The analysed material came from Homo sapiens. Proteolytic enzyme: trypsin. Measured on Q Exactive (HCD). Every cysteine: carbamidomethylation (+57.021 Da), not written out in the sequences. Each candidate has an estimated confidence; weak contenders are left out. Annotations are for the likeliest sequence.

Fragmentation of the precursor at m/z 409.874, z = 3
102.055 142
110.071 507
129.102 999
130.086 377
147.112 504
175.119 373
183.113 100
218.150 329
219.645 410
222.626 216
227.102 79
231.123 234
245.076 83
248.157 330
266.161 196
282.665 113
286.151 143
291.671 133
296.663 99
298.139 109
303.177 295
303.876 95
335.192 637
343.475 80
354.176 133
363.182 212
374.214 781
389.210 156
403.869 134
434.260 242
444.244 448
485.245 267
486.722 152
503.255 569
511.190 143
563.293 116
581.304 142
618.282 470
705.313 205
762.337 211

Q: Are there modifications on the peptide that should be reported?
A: No.

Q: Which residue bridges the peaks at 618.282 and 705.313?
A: The difference is 87.031, which corresponds to serine (S), residue mass 87.032.

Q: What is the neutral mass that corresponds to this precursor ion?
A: 1226.600 Da, the result of (m/z minus 1.00728) times 3.

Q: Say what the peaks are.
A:
- 175.119: y1 +R
- 303.177: y2 +Q
- 374.214: y3 +A
- 503.255: y4 +E
- 618.282: y5 +D
- 705.313: y6 +S
- 762.337: y7 +G
- 266.161: b2 +HK
- 363.182: b7++
- 286.151: y2-NH3
- 485.245: y4-H2O
- 296.663: b6-H2O++
- 354.176: b7-H2O++
- 403.869: prec-H2O+++
- 245.076: int. DE
- 102.055: immonium E
- 110.071: immonium H

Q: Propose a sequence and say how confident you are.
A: HKTVGSDEAQR
P(correct): 98%

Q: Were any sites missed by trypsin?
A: The chain stayed uncut after K2, which makes 1.

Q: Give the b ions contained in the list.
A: b2 and b7.